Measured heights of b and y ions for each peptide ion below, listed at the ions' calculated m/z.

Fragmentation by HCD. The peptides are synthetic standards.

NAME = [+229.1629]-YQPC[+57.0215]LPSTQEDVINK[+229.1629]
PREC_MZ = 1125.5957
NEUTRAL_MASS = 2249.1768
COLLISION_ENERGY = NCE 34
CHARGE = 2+
{376.276, 24} <y1>,
{393.234, 45} <b1>,
{490.319, 39} <y2>,
{521.292, 100} <b2>,
{603.403, 22} <y3>,
{680.370, 4} <y10(2+)>,
{702.471, 32} <y4>,
{778.376, 30} <b4>,
{817.498, 10} <y5>,
{865.453, 7} <y13(2+)>,
{891.460, 44} <b5>,
{946.541, 7} <y6>,
{1074.599, 6} <y7>,
{1175.647, 6} <y8>,
{1262.679, 7} <y9>,
{1359.732, 43} <y10>,
{1548.720, 9} <b11>,
{1729.899, 14} <y13>

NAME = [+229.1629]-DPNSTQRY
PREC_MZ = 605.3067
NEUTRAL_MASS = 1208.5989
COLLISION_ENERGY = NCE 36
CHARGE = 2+
{182.081, 2} <y1>,
{338.182, 1} <y2>,
{345.197, 46} <b1>,
{442.250, 1} <b2>,
{466.241, 2} <y3>,
{514.770, 9} <b7(2+)>,
{556.293, 7} <b3>,
{567.289, 2} <y4>,
{643.325, 7} <b4>,
{654.321, 2} <y5>,
{744.373, 8} <b5>,
{768.363, 2} <y6>,
{865.416, 100} <y7>,
{872.431, 6} <b6>

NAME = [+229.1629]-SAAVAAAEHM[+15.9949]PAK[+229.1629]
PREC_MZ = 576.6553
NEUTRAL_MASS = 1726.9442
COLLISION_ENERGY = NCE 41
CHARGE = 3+
{272.686, 3} <y3(2+)>,
{317.202, 3} <b1>,
{346.204, 2} <y4(2+)>,
{376.276, 29} <y1>,
{388.239, 6} <b2>,
{414.734, 2} <y5(2+)>,
{447.313, 12} <y2>,
{459.276, 15} <b3>,
{519.282, 24} <b9(2+)>,
{544.366, 100} <y3>,
{558.345, 25} <b4>,
{592.800, 3} <b10(2+)>,
{629.382, 30} <b5>,
{691.401, 4} <y4>,
{700.419, 27} <b6>,
{771.456, 22} <b7>,
{900.499, 36} <b8>

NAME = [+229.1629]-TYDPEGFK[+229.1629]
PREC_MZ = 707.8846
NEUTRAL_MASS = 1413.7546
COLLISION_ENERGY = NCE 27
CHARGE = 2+
{331.218, 8} <b1>,
{376.276, 7} <y1>,
{494.281, 5} <b2>,
{523.344, 1} <y2>,
{580.366, 11} <y3>,
{609.308, 100} <b3>,
{709.408, 2} <y4>,
{806.461, 81} <y5>,
{835.404, 5} <b5>,
{892.425, 1} <b6>,
{921.488, 3} <y6>,
{1039.493, 2} <b7>,
{1084.551, 4} <y7>

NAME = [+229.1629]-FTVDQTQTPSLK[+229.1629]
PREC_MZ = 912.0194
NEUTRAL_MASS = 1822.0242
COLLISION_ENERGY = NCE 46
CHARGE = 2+
{376.276, 56} <y1>,
{377.239, 91} <b1>,
{478.286, 74} <b2>,
{489.360, 19} <y2>,
{576.392, 13} <y3>,
{577.355, 21} <b3>,
{673.445, 46} <y4>,
{692.382, 100} <b4>,
{774.492, 6} <y5>,
{820.440, 24} <b5>,
{921.488, 9} <b6>,
{1049.547, 4} <b7>

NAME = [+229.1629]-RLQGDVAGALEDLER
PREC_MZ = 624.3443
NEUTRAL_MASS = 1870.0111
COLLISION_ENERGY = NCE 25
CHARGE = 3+
{175.119, 17} <y1>,
{304.162, 2} <y2>,
{314.211, 1} <b3(2+)>,
{342.721, 1} <b4(2+)>,
{387.703, 3} <y6(2+)>,
{400.235, 100} <b5(2+)>,
{417.246, 30} <y3>,
{449.769, 13} <b6(2+)>,
{485.288, 22} <b7(2+)>,
{487.251, 2} <y9(2+)>,
{513.798, 9} <b8(2+)>,
{532.273, 10} <y4>,
{549.317, 18} <b9(2+)>,
{605.859, 13} <b10(2+)>,
{661.315, 11} <y5>,
{670.380, 14} <b11(2+)>,
{727.894, 49} <b12(2+)>,
{774.399, 10} <y6>,
{784.436, 6} <b13(2+)>,
{848.957, 13} <b14(2+)>,
{898.531, 2} <b6>,
{902.458, 10} <y8>,
{969.568, 1} <b7>,
{973.495, 6} <y9>,
{1072.563, 16} <y10>,
{1097.626, 1} <b9>